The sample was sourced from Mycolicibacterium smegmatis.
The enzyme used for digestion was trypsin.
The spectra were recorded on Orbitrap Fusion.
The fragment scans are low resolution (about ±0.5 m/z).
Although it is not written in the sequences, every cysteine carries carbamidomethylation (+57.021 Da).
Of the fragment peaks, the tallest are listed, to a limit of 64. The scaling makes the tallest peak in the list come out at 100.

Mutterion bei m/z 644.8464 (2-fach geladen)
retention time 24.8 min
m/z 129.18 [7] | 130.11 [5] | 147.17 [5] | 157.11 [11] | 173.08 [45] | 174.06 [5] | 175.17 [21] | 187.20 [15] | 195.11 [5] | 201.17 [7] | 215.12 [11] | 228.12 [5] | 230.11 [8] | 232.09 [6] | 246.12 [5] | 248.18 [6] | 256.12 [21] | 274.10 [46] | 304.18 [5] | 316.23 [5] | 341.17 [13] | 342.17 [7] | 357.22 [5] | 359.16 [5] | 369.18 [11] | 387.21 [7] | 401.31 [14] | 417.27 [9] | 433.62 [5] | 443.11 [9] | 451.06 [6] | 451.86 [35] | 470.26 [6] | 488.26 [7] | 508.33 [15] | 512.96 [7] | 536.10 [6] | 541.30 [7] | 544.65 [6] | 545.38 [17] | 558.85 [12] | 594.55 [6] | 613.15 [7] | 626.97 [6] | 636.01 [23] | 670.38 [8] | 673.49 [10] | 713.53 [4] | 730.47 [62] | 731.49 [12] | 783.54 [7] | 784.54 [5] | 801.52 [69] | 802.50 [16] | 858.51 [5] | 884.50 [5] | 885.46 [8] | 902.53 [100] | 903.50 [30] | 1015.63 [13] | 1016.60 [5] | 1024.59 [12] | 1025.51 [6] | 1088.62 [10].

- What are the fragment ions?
  y1 +R at 175.17 | y2 +E at 304.18 | y3 +L at 417.27 | y4 +K at 545.38 | y5 +Q at 673.49 | y6 +G at 730.47 | y7 +A at 801.52 | y7(2+) at 401.31 | y8 +T at 902.53 | y8(2+) at 451.86 | y9 +L at 1015.63 | y9(2+) at 508.33 | y10(2+) +T at 558.85 | b2 +GD at 173.08 | b3 +T at 274.10 | b4 +L at 387.21 | b5 +T at 488.26 | y1-H2O at 157.11 | y7-H2O at 783.54 | y8-H2O at 884.50 | y8-NH3 at 885.46 | b3-H2O at 256.12 | b4-H2O at 369.18 | b5-H2O at 470.26 | b6-H2O at 541.30 | a3 at 246.12 | a4 at 359.16 | p-H2O(2+) at 636.01 | y6+i at 731.49 | y7+i at 802.50 | y8+i at 903.50 | y9+i at 1016.60

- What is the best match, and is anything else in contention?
  GDTLTAGQKLER
Confidence: 0.99
Also possible: n/a